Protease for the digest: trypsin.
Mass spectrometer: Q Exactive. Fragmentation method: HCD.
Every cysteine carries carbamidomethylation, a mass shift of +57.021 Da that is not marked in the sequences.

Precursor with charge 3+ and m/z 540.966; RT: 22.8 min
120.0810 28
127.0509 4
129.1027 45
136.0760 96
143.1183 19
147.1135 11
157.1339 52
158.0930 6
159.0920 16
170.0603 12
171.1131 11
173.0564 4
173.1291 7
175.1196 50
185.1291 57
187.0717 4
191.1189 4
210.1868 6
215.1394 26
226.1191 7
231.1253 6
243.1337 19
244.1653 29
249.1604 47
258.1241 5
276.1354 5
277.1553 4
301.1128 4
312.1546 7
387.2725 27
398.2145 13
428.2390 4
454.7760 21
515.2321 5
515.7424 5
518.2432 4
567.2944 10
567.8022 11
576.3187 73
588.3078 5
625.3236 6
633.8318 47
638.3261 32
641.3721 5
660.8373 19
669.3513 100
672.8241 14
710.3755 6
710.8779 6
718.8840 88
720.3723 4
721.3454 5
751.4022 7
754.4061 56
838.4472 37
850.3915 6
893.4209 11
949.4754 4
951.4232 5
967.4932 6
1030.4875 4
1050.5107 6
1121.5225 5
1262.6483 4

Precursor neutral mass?
The neutral mass is 1619.876 Da, from (m/z − 1.00728) × 3.

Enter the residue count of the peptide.
Number of residues: 14.

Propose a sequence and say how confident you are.
LAVADNEHLRDVLR, 99%

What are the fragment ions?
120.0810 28 ?
127.0509 4 ?
129.1027 45 ?
136.0760 96 ?
143.1183 19 int AV-CO
147.1135 11 ?
157.1339 52 a2
158.0930 6 y1-NH3
159.0920 16 ?
170.0603 12 ?
171.1131 11 int AV
173.0564 4 ?
173.1291 7 ?
175.1196 50 y1
185.1291 57 b2
187.0717 4 int AD
191.1189 4 ?
210.1868 6 ?
215.1394 26 ?
226.1191 7 ?
231.1253 6 ?
243.1337 19 ?
244.1653 29 ?
249.1604 47 ?
258.1241 5 ?
276.1354 5 ?
277.1553 4 ?
301.1128 4 int ADN
312.1546 7 ?
387.2725 27 y3
398.2145 13 ?
428.2390 4 ?
454.7760 21 y7(2+)
515.2321 5 ?
515.7424 5 ?
518.2432 4 ?
567.2944 10 ?
567.8022 11 y9-NH3(2+)
576.3187 73 y9(2+)
588.3078 5 ?
625.3236 6 y10-NH3(2+)
633.8318 47 y10(2+)
638.3261 32 ?
641.3721 5 y5-NH3
660.8373 19 y11-NH3(2+)
669.3513 100 y11(2+)
672.8241 14 ?
710.3755 6 y12-NH3(2+)
710.8779 6 y12-NH3(2+) iso1
718.8840 88 y12(2+)
720.3723 4 ?
721.3454 5 ?
751.4022 7 ?
754.4061 56 y13(2+)
838.4472 37 ?
850.3915 6 ?
893.4209 11 ?
949.4754 4 ?
951.4232 5 ?
967.4932 6 ?
1030.4875 4 ?
1050.5107 6 ?
1121.5225 5 ?
1262.6483 4 ?

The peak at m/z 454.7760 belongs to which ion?
mz=454.7760; ion=y7(2+); description=the last 7 residues (HLRDVLR), charge 2+

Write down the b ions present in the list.
b2.